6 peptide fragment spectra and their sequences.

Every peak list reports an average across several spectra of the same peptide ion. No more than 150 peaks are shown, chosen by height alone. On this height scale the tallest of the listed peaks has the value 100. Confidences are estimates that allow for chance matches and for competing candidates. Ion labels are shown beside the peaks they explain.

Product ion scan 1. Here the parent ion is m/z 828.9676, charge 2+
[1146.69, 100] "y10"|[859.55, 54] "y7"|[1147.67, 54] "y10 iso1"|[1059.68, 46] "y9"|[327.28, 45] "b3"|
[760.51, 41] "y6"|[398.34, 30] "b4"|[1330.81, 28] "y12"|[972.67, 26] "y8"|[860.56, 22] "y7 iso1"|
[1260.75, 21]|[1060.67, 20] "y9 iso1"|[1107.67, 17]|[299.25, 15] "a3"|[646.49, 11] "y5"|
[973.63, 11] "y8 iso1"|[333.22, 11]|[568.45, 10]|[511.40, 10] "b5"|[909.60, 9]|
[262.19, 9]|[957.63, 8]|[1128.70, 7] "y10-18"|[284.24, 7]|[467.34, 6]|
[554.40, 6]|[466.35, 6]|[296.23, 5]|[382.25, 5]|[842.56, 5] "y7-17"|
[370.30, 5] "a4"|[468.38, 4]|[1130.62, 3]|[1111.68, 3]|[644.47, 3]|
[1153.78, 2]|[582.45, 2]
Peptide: VVQALSSLVNTLQER - 0.99
Order not fixed by the main ion series: V1-Q3, T11-R15

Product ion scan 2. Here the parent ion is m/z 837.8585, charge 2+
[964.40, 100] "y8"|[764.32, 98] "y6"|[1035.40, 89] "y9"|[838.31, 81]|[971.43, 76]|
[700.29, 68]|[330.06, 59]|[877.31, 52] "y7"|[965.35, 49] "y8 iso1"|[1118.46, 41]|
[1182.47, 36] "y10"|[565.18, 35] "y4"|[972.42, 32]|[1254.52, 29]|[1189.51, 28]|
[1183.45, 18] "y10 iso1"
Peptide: YEEAM[Oxidation]ASLAQM[Oxidation]ENR - 0.90
Order not fixed by the main ion series: Y1-A4, A9-Q10, M11-R14

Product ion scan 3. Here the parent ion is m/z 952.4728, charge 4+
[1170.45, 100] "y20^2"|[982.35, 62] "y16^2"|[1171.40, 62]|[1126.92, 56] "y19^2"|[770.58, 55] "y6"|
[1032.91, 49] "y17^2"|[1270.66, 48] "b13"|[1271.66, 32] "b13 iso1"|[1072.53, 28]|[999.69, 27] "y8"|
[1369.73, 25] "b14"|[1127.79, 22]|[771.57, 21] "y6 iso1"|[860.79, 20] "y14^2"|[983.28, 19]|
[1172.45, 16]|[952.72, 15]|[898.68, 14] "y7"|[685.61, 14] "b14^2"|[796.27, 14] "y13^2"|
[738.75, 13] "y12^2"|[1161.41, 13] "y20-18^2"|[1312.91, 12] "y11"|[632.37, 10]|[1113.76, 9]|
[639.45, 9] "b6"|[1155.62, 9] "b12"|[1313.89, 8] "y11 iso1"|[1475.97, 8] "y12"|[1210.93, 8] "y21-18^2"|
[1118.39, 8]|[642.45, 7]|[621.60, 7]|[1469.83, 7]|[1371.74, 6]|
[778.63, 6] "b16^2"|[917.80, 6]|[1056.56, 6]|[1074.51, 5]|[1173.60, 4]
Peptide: VVDSTHPGFSAGDVVSGMTGWEDYSLITKPEQLRK - 0.90
Order not fixed by the main ion series: V1-H6, P7-G12, G17-M18, G20-W21, S25-I27, P30-K35

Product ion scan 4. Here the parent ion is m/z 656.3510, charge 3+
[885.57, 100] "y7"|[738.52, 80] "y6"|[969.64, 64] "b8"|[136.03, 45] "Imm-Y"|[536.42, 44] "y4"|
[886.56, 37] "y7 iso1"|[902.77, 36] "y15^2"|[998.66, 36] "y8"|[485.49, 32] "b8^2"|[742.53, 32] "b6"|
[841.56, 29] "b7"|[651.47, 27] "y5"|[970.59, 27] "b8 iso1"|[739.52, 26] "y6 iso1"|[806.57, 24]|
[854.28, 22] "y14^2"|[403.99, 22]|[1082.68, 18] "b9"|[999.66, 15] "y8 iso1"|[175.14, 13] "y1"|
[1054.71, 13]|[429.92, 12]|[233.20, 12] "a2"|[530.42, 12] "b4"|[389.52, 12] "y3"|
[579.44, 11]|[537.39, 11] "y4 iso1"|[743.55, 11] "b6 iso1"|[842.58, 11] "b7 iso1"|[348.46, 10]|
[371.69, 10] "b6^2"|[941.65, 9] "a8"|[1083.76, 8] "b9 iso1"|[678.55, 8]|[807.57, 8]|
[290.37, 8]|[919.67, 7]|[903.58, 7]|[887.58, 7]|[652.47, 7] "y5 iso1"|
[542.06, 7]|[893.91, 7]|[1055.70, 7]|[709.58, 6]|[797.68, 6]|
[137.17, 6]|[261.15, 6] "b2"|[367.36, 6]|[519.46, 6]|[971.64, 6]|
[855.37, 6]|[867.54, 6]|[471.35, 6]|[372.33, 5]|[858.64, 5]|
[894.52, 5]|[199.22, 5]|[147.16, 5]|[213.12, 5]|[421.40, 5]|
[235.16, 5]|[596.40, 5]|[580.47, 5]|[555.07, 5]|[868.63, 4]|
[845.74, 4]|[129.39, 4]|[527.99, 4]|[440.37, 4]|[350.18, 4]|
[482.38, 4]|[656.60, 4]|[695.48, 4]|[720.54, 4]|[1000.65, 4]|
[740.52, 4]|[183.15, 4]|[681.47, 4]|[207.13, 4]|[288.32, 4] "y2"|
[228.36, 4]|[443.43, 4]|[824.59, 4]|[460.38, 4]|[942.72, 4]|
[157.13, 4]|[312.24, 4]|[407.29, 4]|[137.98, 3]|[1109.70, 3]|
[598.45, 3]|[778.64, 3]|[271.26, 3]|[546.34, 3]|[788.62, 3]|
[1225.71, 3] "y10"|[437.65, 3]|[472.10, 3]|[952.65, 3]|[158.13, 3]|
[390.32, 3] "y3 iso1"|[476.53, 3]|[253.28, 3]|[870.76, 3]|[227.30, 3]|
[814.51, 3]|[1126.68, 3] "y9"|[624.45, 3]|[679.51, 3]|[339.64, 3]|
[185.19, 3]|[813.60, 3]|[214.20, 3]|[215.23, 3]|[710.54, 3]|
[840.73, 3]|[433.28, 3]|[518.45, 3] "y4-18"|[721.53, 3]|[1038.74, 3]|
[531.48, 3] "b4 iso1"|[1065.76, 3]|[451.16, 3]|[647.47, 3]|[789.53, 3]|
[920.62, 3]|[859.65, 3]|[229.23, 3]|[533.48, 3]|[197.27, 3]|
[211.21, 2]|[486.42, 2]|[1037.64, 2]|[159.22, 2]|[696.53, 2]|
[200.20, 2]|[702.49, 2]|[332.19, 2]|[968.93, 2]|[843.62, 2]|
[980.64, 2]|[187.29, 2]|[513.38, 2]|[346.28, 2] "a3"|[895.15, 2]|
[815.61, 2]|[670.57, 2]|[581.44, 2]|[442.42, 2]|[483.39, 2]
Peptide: YPLRPDVQIFSDFTLR - 0.99
Order not fixed by the main ion series: L3-R4, P5-D6

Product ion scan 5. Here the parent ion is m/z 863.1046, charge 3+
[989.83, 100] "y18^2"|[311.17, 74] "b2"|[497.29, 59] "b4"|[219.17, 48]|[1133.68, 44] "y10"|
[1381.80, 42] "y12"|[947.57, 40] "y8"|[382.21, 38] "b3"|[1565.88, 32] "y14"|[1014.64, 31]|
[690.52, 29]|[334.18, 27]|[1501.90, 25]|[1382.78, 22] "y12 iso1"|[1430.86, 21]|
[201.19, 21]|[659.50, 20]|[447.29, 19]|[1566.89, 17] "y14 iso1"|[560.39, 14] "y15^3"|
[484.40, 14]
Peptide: YM[Oxidation]ADILSVLALTM[Oxidation]SVEGERESLK - 0.90
Order not fixed by the main ion series: Y1-M2, L6-V8, A10-L11, T12-M13, S14-V15, E16-K23

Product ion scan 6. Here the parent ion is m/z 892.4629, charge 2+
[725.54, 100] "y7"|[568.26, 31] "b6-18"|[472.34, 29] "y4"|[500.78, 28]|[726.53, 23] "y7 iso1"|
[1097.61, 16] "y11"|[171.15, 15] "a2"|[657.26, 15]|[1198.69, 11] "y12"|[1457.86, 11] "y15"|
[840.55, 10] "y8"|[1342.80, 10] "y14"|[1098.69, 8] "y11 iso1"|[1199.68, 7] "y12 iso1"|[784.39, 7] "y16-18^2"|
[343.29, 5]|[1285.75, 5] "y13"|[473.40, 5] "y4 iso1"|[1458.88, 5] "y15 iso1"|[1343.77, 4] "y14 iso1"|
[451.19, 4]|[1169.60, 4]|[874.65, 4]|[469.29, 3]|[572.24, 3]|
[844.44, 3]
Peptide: VVQDGSTSGLDPGVLPSR - 0.90
Order not fixed by the main ion series: V1-Q3, S8-L10, P12-V14, L15-R18

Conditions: Sample source (organism): Zea mays. Method used for fragmentation: HCD. Low-resolution MS/MS; allow 0.5 m/z on fragment masses.